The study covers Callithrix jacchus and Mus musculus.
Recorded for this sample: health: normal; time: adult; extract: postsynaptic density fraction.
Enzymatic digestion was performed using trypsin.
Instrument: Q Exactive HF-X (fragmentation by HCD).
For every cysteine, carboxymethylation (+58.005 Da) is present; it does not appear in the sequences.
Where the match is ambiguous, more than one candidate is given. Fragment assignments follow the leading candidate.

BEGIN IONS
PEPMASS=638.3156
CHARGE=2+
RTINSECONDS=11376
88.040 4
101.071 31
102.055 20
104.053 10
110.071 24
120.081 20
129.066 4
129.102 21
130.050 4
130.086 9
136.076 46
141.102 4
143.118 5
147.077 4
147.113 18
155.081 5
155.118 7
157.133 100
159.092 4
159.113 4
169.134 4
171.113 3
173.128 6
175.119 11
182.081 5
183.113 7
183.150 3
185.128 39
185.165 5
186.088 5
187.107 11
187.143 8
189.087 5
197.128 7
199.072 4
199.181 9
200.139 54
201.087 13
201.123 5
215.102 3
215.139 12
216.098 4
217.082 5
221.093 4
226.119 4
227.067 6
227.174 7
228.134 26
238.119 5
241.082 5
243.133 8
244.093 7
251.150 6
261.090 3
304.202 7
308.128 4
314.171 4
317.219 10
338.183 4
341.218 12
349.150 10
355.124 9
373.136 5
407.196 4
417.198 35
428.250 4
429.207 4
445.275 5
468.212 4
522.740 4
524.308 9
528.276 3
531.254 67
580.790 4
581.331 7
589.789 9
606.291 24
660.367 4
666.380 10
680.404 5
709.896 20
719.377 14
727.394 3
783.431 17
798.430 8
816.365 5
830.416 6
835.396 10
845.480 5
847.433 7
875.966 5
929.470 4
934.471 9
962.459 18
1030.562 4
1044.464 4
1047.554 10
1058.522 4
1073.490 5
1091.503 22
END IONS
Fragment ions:
mz,ion
147.113,y1 +K
317.219,y3 +GL
445.275,y4 +Q
606.291,y5 +C
719.377,y6 +I
847.433,y7 +Q
962.459,y8 +D
1091.503,y9 +E
185.128,b2 +AI
314.171,b3 +E
129.102,y1-H2O
130.086,y1-NH3
428.250,y4-NH3
1073.490,y9-H2O
157.133,a2
355.124,int(EDQ-H2O)
373.136,int(EDQ)
88.040,imm(D)
101.071,imm(Q)
102.055,imm(E)
Top candidate: AIEDQICQGLK
Match confidence: high, 99%
Also possible: none
Mods: only the fixed ones | Chemical formula: C53H90N14O20S | Calculated mass: 1274.6177 Da | Precursor mass error: -0.8 ppm | Matched intensity: 34% | Bonds covered: 8 of 10 | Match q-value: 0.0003